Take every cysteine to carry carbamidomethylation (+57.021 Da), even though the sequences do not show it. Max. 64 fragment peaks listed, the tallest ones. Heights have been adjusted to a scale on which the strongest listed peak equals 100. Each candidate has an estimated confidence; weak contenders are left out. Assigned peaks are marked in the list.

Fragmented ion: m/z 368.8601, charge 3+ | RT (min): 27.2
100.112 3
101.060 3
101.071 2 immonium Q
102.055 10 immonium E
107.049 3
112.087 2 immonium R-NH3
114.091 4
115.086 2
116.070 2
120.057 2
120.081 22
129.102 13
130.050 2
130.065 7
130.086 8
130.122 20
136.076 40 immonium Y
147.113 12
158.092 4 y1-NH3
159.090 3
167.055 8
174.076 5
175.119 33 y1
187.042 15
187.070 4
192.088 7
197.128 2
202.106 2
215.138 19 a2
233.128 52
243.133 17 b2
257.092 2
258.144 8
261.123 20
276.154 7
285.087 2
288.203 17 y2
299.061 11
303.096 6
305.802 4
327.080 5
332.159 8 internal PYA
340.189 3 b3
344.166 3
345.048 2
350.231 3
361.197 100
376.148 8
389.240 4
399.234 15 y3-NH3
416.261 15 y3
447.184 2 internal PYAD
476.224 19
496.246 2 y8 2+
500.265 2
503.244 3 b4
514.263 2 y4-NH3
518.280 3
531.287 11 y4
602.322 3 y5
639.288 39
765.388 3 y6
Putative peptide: LEPYADQLR (99%)
Formula: C49H77N13O16 | Explained intensity: 32% | From protein: Apolipoprotein A-IV (APOA4, P06727) | Position in protein: 135-143

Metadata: The sample was taken from Homo sapiens. The study characterises the protein composition of HDL particles isolated from plasma of non-diabetic hemodialysis patients and compares it with HDL from healthy potential kidney donors. Label-free quantification identifies HDL proteins that are more or less abundant in hemodialysis patients. Protease for the digest: trypsin. Mass spectrometer: Q Exactive.